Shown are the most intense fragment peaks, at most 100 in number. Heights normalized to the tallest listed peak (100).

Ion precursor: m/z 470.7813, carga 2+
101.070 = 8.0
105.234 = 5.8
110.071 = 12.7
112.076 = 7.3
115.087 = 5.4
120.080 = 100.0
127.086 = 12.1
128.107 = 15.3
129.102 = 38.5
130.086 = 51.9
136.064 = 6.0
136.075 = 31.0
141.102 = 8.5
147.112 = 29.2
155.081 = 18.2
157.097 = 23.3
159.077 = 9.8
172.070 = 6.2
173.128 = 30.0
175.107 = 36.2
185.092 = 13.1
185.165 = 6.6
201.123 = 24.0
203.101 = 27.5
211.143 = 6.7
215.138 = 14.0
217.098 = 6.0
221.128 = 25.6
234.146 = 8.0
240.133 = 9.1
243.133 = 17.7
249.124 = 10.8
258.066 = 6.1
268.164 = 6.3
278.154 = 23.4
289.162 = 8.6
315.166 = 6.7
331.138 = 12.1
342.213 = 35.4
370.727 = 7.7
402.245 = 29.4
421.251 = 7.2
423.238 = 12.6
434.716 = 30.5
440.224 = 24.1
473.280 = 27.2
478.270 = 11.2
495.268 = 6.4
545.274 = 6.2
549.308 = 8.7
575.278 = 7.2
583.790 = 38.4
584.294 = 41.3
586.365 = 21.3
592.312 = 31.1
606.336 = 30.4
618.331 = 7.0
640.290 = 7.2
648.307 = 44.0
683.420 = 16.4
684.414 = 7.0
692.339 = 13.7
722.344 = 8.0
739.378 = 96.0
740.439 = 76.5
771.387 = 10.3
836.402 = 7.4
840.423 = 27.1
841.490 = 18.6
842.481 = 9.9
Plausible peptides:
1. VTGPLALNR [secure, 99%]
Modified residues: none; Intensity explained: 22%; Neutral mass: 939.548 Da; Termini: one end was not made by the enzyme
Matched peaks: 289.16: y2, 402.25: y3, 473.28: y4, 586.37: y5, 683.42: y6, 342.21: y6++, 740.44: y7, 370.73: y7++, 841.49: y8, 421.25: y8++, 201.12: b2, 240.13: b3-H2O, 173.13: a2, 268.16: internal-GPL

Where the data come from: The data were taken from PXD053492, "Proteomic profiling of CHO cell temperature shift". Taxon: Cricetulus griseus. Experimental condition: strain: CHO-K1 (monoclonal antibody producing); material: cells; medium: SFM-II; treatment: temperature shift to 31 °C. Digestion enzyme: trypsin. Tandem mass spectra were obtained on Orbitrap Eclipse by means of HCD fragmentation.